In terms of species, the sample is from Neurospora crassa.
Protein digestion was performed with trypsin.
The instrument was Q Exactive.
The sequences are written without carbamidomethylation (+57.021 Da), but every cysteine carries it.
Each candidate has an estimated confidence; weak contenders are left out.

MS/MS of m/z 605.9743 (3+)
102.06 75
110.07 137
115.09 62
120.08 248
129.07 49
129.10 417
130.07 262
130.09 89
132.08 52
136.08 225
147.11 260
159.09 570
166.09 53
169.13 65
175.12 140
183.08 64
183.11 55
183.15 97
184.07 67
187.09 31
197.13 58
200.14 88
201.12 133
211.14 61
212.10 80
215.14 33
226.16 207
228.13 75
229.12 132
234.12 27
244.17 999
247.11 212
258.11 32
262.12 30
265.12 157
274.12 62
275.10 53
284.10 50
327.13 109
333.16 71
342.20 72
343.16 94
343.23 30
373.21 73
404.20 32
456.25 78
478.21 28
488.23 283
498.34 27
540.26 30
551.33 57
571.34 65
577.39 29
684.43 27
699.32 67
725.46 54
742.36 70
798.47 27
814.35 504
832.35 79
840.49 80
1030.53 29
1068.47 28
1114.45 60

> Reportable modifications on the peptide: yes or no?
Negative.

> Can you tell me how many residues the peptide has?
15 residues long.

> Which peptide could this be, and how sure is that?
EYGRPNDWNIDLVPK
Confidence in the match: confident

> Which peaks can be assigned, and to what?
102.06 [a1], 129.10 [y1-H2O], 130.09 [y1-NH3], 136.08 [Y immonium], 147.11 [y1], 159.09 [W immonium], 169.13 [internal VP-CO], 197.13 [internal VP], 200.14 [internal NI-CO], 201.12 [internal ID-CO], 212.10 [internal PN], 226.16 [y2-H2O], 228.13 [internal NI], 229.12 [internal ID], 244.17 [y2], 265.12 [a2], 275.10 [b2-H2O], 327.13 [internal PND], 342.20 [internal IDL], 343.16 [internal NID], 343.23 [y3], 456.25 [internal NIDL], 488.23 [b4-H2O], 571.34 [y5], 684.43 [y6], 699.32 [b6-H2O], 798.47 [y7], 814.35 [b7-H2O], 832.35 [b7]

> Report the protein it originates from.
Rab GDP dissociation inhibitor (NCU05288, Q7S909), residues 71 to 85.